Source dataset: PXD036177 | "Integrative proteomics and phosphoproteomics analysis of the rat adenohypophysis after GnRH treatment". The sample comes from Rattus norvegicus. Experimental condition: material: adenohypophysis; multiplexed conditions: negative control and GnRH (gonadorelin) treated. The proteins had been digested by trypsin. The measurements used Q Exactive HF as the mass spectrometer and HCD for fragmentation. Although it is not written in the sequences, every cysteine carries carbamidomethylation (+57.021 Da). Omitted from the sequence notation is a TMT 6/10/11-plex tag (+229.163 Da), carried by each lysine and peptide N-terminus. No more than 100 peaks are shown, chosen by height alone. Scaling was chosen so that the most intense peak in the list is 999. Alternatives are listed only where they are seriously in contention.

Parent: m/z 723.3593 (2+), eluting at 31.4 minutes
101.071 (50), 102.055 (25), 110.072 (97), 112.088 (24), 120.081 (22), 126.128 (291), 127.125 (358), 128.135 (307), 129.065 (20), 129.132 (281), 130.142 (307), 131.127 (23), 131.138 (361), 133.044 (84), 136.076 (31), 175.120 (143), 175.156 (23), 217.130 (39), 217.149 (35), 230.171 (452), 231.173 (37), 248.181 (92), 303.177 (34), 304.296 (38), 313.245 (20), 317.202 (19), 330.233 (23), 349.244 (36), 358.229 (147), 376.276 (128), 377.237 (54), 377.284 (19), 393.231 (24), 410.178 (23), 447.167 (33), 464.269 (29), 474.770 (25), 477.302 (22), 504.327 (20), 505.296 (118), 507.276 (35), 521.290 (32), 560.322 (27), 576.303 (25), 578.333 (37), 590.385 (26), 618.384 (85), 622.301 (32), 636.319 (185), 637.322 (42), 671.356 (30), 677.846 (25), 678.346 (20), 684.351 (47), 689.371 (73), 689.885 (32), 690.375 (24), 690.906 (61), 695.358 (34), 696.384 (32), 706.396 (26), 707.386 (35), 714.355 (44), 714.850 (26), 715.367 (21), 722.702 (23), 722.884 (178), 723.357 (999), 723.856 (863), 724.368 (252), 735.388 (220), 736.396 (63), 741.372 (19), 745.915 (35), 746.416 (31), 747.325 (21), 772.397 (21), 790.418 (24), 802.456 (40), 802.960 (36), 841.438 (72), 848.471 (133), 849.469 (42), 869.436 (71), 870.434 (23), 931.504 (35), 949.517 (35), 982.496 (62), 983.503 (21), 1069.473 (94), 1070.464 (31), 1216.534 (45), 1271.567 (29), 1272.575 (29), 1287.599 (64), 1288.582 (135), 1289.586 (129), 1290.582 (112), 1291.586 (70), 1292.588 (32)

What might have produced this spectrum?
FSGYGQLCER - firm

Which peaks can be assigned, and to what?
175.120 [y1]; 1069.473 [y9]; 377.237 [b1]; 464.269 [b2]; 521.290 [b3]; 684.351 [b4]; 741.372 [b5]; 869.436 [b6]; 447.167 [y3-NH3]; 349.244 [a1]; 841.438 [a6]; 714.355 [precursor-H2O²⁺]; 723.357 [precursor²⁺]; 101.071 [imm Q]; 102.055 [imm E]; 112.088 [imm R-NH3]; 120.081 [imm F]; 133.044 [imm C(cam)]; 136.076 [imm Y]; 230.171 [whole tag]; 126.128 [tag reporter]; 127.125 [tag reporter]; 128.135 [tag reporter]; 129.132 [tag reporter]; 130.142 [tag reporter]; 131.138 [tag reporter]; 231.173 [whole tag iso1]; 723.856 [precursor²⁺ iso1]; 870.434 [b6 iso1]

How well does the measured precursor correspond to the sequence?
theoretical_mz=723.3559; error=+4.7 ppm.